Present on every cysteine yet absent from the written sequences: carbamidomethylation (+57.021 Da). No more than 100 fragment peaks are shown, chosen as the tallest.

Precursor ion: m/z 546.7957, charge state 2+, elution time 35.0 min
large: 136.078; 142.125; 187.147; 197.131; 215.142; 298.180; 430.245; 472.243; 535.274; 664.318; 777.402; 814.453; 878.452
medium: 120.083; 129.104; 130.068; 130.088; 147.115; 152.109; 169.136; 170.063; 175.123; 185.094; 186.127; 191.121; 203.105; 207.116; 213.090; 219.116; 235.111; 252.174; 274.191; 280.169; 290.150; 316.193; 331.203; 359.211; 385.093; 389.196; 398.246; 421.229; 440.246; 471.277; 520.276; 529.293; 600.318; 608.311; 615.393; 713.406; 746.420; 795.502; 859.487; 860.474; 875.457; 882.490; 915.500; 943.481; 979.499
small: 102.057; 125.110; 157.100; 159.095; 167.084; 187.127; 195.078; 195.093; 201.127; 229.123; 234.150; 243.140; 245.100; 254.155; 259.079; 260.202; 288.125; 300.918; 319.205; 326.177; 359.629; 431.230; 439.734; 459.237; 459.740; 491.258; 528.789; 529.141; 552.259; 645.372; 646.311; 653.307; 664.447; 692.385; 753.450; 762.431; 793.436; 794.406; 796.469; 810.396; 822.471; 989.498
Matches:
1. ITTLENM[+15.9949]VR - 0.99
Molecular formula: C45H81N13O16S; Mass error: +11.3 ppm; Explained intensity: 49%; Bonds covered: 8 of 8; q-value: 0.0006; Protein: Transcription elongation factor GreA (greA, A0A1D2L036); Precursor neutral mass: 1091.577 Da
Matched peaks: imm E at 102.057 | y1 at 175.123 | a2 at 187.147 | b2-H2O at 197.131 | b2 at 215.142 | y2 at 274.191 | b3-H2O at 298.180 | b3 at 316.193 | y3 at 421.229 | y7++ at 439.734 | y4-CH4SO at 471.277 | y4 at 535.274 | y5-CH4SO at 600.318 | y5-H2O at 646.311 | y5 at 664.318 | y6-CH4SO at 713.406 | y6 at 777.402 | y7-CH4SO at 814.453 | y7 at 878.452 | y8-CH4SO at 915.500 | y8 at 979.499

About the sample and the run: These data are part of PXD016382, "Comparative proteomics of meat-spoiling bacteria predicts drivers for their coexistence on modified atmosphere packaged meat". Enzyme used for proteolysis: trypsin. Acquisition details: instrument Q Exactive HF-X, fragmentation HCD.